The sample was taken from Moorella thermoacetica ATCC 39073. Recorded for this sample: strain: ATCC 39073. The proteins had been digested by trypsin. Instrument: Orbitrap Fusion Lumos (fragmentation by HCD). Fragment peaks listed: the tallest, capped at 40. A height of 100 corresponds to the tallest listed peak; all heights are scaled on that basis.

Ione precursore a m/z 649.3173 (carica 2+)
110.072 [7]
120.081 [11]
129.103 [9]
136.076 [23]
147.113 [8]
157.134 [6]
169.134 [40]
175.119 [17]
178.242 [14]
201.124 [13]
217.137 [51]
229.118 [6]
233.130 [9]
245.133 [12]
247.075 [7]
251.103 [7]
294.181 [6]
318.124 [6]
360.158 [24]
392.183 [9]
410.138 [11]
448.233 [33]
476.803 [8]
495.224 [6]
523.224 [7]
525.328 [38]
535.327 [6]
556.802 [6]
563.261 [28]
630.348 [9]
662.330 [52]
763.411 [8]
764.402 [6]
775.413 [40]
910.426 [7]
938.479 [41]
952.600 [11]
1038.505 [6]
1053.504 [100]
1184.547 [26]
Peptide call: IMDYLVDIC[+57.0215]R [99%]
Formula: C56H92N14O17S2 | Precursor mass error: -0.4 ppm | Explained intensity: 70% | Bonds covered: 8 of 9 | Protein match: Chaperone protein DnaK (dnaK, Q2RKX4) | Organism: Moorella thermoacetica | Order not fixed by the main ion series: I8-C9
Peak annotations: y1 = 175.119; y3 = 448.233; y4 = 563.261; y5 = 662.330; y6 = 775.413; y7 = 938.479; y8 = 1053.504; y9 = 1184.547; b2 = 245.133; b3 = 360.158; b4 = 523.224; y2-NH3 = 318.124; a2 = 217.137; a4 = 495.224; int DI-CO = 201.124; int DI = 229.118; int MD = 247.075; int DYL = 392.183; int MDY = 410.138; imm(Y) = 136.076